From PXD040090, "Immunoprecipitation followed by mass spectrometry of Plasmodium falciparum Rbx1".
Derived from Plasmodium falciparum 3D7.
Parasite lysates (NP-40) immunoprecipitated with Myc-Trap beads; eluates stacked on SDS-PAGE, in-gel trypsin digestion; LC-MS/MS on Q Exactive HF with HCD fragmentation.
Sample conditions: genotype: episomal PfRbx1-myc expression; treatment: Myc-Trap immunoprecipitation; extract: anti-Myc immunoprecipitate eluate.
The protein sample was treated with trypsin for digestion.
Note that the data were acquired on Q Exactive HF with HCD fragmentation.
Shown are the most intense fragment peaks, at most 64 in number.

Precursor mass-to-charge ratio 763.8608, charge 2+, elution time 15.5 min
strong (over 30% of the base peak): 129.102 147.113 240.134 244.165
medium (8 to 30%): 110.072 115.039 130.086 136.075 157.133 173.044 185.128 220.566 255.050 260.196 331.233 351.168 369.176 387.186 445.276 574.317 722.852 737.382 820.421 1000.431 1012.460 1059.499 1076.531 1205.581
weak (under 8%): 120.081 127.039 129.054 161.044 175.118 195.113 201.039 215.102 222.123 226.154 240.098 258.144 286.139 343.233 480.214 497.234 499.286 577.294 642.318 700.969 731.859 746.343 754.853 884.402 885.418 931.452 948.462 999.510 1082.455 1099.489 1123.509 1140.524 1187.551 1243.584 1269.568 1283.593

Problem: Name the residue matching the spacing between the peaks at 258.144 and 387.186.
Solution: Gap 129.042: glutamate (E), residue mass 129.043.

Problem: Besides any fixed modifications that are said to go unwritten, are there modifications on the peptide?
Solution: Yes. Mods: oxidation on M6.

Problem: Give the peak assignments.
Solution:
- 147.113: y1
- 260.196: y2
- 331.233: y3
- 445.276: y4
- 574.317: y5
- 737.382: y6
- 884.402: y7
- 1012.460: y8
- 1140.524: y9
- 1269.568: y10
- 258.144: b2
- 387.186: b3
- 1082.455: b8
- 129.102: y1-H2O
- 130.086: y1-NH3
- 820.421: y7-CH4SO
- 1076.531: y9-CH4SO
- 1123.509: y9-NH3
- 1205.581: y10-CH4SO
- 240.134: b2-H2O
- 369.176: b3-H2O
- 497.234: b4-H2O
- 731.859: parent-CH4SO²⁺
- 754.853: parent-H2O²⁺
- 136.075: Imm-Y

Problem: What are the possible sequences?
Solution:
1) EKEQQM(ox)YENALK (confident, 99%)

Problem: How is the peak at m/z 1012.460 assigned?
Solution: Peak at m/z 1012.460, assigned y8: the last 8 residues (QMYENALK), charge 1+.

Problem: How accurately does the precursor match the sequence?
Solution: The calculated m/z comes out at 763.8614, for an error of -0.8 ppm.